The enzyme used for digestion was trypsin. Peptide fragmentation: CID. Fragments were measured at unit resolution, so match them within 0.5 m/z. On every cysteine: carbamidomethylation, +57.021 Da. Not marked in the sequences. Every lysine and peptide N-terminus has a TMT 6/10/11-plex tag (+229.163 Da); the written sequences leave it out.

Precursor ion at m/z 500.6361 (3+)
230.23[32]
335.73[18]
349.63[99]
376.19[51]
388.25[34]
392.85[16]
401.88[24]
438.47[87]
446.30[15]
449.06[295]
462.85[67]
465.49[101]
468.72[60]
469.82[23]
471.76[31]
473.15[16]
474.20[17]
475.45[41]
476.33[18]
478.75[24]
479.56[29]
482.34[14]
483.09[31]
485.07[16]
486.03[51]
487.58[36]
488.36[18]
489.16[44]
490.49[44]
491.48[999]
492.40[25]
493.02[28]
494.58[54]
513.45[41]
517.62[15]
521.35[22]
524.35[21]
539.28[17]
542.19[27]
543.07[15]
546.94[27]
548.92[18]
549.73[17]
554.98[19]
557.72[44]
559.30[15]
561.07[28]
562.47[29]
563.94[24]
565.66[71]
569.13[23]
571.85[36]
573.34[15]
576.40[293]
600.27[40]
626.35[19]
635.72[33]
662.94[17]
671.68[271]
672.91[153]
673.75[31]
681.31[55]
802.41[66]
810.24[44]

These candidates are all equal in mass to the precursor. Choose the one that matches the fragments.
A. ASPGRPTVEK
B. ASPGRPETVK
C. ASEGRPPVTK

B: ASPGRPETVK.

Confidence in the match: very high
Explained peaks:
* 349.63 = b(5)++
* 376.19 = y(1)
* 388.25 = b(2)
* 401.88 = y(5)++
* 462.85 = b(7)++
* 475.45 = y(2)
* 542.19 = b(4)
* 576.40 = y(3)
* 802.41 = y(5)